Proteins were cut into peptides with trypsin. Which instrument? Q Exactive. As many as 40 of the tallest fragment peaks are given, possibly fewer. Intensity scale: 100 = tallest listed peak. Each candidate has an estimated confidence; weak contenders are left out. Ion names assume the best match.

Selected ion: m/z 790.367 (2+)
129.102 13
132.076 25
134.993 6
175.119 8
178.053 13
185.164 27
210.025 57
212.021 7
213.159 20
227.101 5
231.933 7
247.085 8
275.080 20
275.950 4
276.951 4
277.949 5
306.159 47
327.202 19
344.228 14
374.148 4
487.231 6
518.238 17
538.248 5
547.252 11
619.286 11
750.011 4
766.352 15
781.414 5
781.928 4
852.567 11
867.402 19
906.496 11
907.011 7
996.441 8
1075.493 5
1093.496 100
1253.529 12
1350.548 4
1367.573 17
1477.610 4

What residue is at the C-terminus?
R, that is, arginine.

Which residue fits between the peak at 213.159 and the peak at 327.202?
The spacing of 114.043 matches asparagine (N), whose residue mass is 114.043.

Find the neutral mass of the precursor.
1578.719 Da, calculated as (m/z − 1.00728) × 2.

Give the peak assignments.
175.119 = y1, 306.159 = y2, 518.238 = y4, 619.286 = y5, 766.352 = y6, 867.402 = y7, 996.441 = y8, 1093.496 = y9, 547.252 = y9++, 1253.529 = y10, 1367.573 = y11, 213.159 = b2, 327.202 = b3, 487.231 = b4, 1075.493 = y9-H2O, 538.248 = y9-H2O++, 1350.548 = y11-NH3, 185.164 = a2, 227.101 = internal PE, 247.085 = internal NC[+57.0215]-CO, 275.080 = internal NC[+57.0215], 374.148 = internal VNC[+57.0215]

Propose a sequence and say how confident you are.
LVNC[+57.0215]PETFTPDMR (99%)

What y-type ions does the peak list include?
y1, y2, y4, y5, y6, y7, y8, y9, y10 and y11.